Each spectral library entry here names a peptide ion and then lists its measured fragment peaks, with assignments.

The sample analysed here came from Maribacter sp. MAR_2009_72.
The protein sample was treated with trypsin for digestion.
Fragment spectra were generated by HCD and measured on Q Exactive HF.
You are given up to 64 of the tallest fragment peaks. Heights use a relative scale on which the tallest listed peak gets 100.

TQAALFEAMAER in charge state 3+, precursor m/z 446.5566
mz:101.071 int:9 [imm Q]
mz:102.055 int:20 [imm E]
mz:104.053 int:16 [imm M]
mz:110.071 int:12
mz:120.081 int:100 [imm F]
mz:120.091 int:7
mz:127.086 int:7
mz:129.066 int:5
mz:129.102 int:36
mz:130.086 int:11
mz:136.076 int:23
mz:147.113 int:32
mz:157.133 int:5
mz:173.128 int:7
mz:175.119 int:36 [y1]
mz:183.149 int:6
mz:185.092 int:7
mz:185.165 int:12
mz:197.128 int:8
mz:199.181 int:6
mz:200.139 int:8
mz:201.124 int:7
mz:203.103 int:7
mz:211.143 int:5
mz:212.104 int:6 [b2-H2O]
mz:213.159 int:5
mz:215.138 int:12
mz:218.151 int:7
mz:230.114 int:7 [b2]
mz:233.165 int:5
mz:234.143 int:6
mz:260.197 int:10
mz:277.119 int:5
mz:341.698 int:6
mz:359.027 int:6
mz:360.030 int:16
mz:361.027 int:8
mz:372.187 int:9 [b4]
mz:375.198 int:24 [y3]
mz:391.234 int:7
mz:428.248 int:6
mz:473.285 int:15
mz:485.269 int:8 [b5]
mz:488.207 int:16
mz:499.820 int:8
mz:506.242 int:19 [y4]
mz:506.772 int:15
mz:542.366 int:10
mz:555.336 int:6
mz:577.273 int:27 [y5]
mz:586.370 int:7
mz:587.368 int:11
mz:614.326 int:6 [b6-H2O]
mz:619.366 int:5
mz:622.312 int:5
mz:635.284 int:9
mz:636.280 int:11
mz:641.438 int:7
mz:688.307 int:5 [y6-H2O]
mz:693.347 int:5
mz:706.320 int:9 [y6]
mz:721.360 int:6
mz:749.363 int:9
mz:788.505 int:7
Probability correct: 0.99

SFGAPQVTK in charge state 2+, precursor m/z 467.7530
mz:70.065 int:1 [imm P]
mz:87.056 int:4
mz:99.172 int:1
mz:112.909 int:1
mz:120.081 int:12 [imm F]
mz:147.113 int:1 [y1]
mz:162.091 int:5
mz:205.097 int:3 [int(FG)]
mz:207.113 int:100 [a2]
mz:225.097 int:3
mz:226.118 int:13 [int(PQ)]
mz:235.107 int:17 [b2]
mz:248.160 int:2 [y2]
mz:258.367 int:1
mz:258.397 int:1
mz:274.116 int:1 [b3-H2O]
mz:286.672 int:3 [y5++]
mz:292.128 int:15 [b3]
mz:304.092 int:4
mz:325.186 int:7 [int(PQV)]
mz:335.168 int:2
mz:338.182 int:2
mz:347.228 int:6 [y3]
mz:354.177 int:2 [int(GAPQ)]
mz:408.221 int:2
mz:436.217 int:2
mz:453.246 int:4
mz:572.338 int:29 [y5]
mz:633.948 int:2
mz:643.378 int:3 [y6]
mz:700.396 int:25 [y7]
mz:891.377 int:1
Probability correct: 0.99

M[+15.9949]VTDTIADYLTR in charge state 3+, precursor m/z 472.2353
mz:102.055 int:7
mz:110.071 int:16
mz:116.070 int:6
mz:120.081 int:40
mz:129.102 int:34
mz:130.086 int:11
mz:136.076 int:80 [imm Y]
mz:141.066 int:11
mz:143.118 int:8
mz:147.113 int:14
mz:155.118 int:8
mz:157.134 int:43 [int(IA-CO)]
mz:159.076 int:12 [int(AD-CO)]
mz:159.091 int:7
mz:173.129 int:8 [int(VT-CO)]
mz:175.119 int:45 [y1]
mz:183.150 int:7
mz:185.128 int:30 [int(IA)]
mz:185.165 int:14
mz:187.072 int:11 [int(AD)]
mz:187.144 int:8 [int(TI-CO)]
mz:199.182 int:7
mz:201.124 int:12 [int(VT)]
mz:211.144 int:7
mz:215.139 int:8 [int(TI)]
mz:216.134 int:7
mz:217.082 int:6 [int(TD)]
mz:219.116 int:36 [a2]
mz:247.111 int:45 [b2]
mz:249.159 int:6
mz:251.102 int:14 [int(DY-CO)]
mz:259.140 int:16 [y2-NH3]
mz:276.168 int:39 [y2]
mz:279.098 int:9 [int(DY)]
mz:282.130 int:7
mz:288.203 int:12
mz:300.119 int:10 [int(TDT-H2O)]
mz:304.114 int:7
mz:318.128 int:19 [int(TDT)]
mz:325.187 int:19
mz:331.198 int:7
mz:348.160 int:17 [b3]
mz:371.727 int:6
mz:380.730 int:17
mz:389.251 int:59 [y3]
mz:401.287 int:17
mz:463.184 int:26 [b4]
mz:464.195 int:6
mz:465.230 int:8
mz:514.371 int:16
mz:546.223 int:33 [b5-H2O]
mz:546.321 int:11
mz:552.312 int:98 [y4]
mz:564.233 int:49 [b5]
mz:647.370 int:35
mz:649.324 int:8 [y5-H2O]
mz:659.308 int:11 [b6-H2O]
mz:667.341 int:81 [y5]
mz:677.318 int:8 [b6]
mz:720.371 int:10 [y6-H2O]
mz:738.378 int:100 [y6]
mz:760.452 int:45
mz:787.354 int:20
mz:900.448 int:7
Probability correct: 0.99

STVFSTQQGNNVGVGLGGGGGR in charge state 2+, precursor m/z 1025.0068
mz:171.076 int:6 [b2-H2O]
mz:175.119 int:13 [y1]
mz:189.085 int:5 [b2]
mz:219.148 int:4
mz:229.478 int:2
mz:230.113 int:4 [int(TQ)]
mz:235.108 int:5 [int(FS)]
mz:237.017 int:3
mz:261.121 int:2
mz:270.144 int:36 [b3-H2O]
mz:288.155 int:16 [b3]
mz:304.083 int:6
mz:304.119 int:4
mz:346.182 int:8 [y4]
mz:403.204 int:14 [y5]
mz:407.226 int:7 [a4]
mz:417.212 int:5 [b4-H2O]
mz:435.223 int:11 [b4]
mz:440.213 int:6
mz:459.223 int:3
mz:460.226 int:43 [y6]
mz:486.234 int:4
mz:504.244 int:3 [b5-H2O]
mz:573.314 int:12 [y7]
mz:587.283 int:7
mz:592.274 int:5
mz:605.292 int:8 [b6-H2O]
mz:616.269 int:3
mz:624.278 int:4
mz:630.329 int:84 [y8]
mz:662.204 int:2
mz:705.349 int:4 [y16-NH3++]
mz:713.855 int:3 [y16++]
mz:715.338 int:5
mz:729.398 int:14 [y9]
mz:751.356 int:5 [b7]
mz:755.871 int:3 [y17-NH3++]
mz:768.410 int:4
mz:769.383 int:4 [y10-NH3]
mz:777.347 int:3
mz:786.419 int:100 [y10]
mz:844.381 int:3
mz:879.428 int:4 [b8]
mz:885.487 int:21 [y11]
mz:954.250 int:3
mz:980.474 int:5
mz:999.537 int:13 [y12]
mz:1007.473 int:18
mz:1113.568 int:15 [y13]
mz:1153.570 int:5 [y14-NH3]
mz:1170.595 int:71 [y14]
mz:1246.557 int:5 [b12-NH3]
mz:1263.584 int:8 [b12]
mz:1280.648 int:5
mz:1281.621 int:14 [y15-NH3]
mz:1282.643 int:4
mz:1298.653 int:39 [y15]
mz:1409.710 int:12
mz:1426.716 int:25 [y16]
mz:1527.761 int:20 [y17]
mz:1597.732 int:6
mz:1614.794 int:25 [y18]
mz:1761.877 int:6 [y19]
Probability correct: 0.99

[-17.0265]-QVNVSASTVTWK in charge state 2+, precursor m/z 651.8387
mz:97.714 int:3
mz:101.072 int:2 [imm Q]
mz:104.053 int:2
mz:110.071 int:3
mz:120.081 int:9
mz:129.102 int:9 [y1-H2O]
mz:130.086 int:5 [y1-NH3]
mz:136.075 int:8
mz:147.112 int:10 [y1]
mz:157.133 int:2
mz:159.092 int:2 [imm W]
mz:169.097 int:5 [int(VS-H2O)]
mz:175.119 int:5
mz:183.113 int:22 [a2]
mz:186.124 int:17 [int(VN-CO)]
mz:187.108 int:4 [int(VS)]
mz:201.123 int:4 [int(TV)]
mz:211.108 int:25 [b2]
mz:213.381 int:3
mz:214.119 int:5 [int(VN)]
mz:215.139 int:3
mz:228.134 int:2
mz:244.165 int:3
mz:246.156 int:5
mz:279.098 int:4
mz:280.129 int:4
mz:283.142 int:2 [int(NVS-H2O)]
mz:284.125 int:3
mz:288.134 int:4 [int(TW)]
mz:297.157 int:6 [a3]
mz:301.152 int:3 [int(NVS)]
mz:325.151 int:100 [b3]
mz:333.193 int:17 [y2]
mz:350.134 int:3
mz:371.194 int:2
mz:379.198 int:12
mz:389.203 int:2 [int(STVT)]
mz:396.224 int:34 [a4]
mz:410.203 int:3
mz:424.220 int:20 [b4]
mz:428.213 int:3
mz:434.240 int:24 [y3]
mz:476.214 int:3
mz:493.240 int:8 [b5-H2O]
mz:494.226 int:6 [b5-NH3]
mz:511.251 int:12 [b5]
mz:529.262 int:3
mz:533.308 int:5 [y4]
mz:547.266 int:5
mz:564.281 int:4 [b6-H2O]
mz:634.355 int:6 [y5]
mz:697.331 int:4
mz:708.376 int:2
mz:709.379 int:8
mz:715.347 int:2
mz:721.387 int:21 [y6]
mz:760.408 int:5
mz:792.423 int:24 [y7]
mz:861.450 int:7 [y8-H2O]
mz:879.455 int:81 [y8]
mz:879.653 int:2
mz:975.510 int:2
mz:978.525 int:5 [y9]
mz:1058.483 int:2
Probability correct: 0.99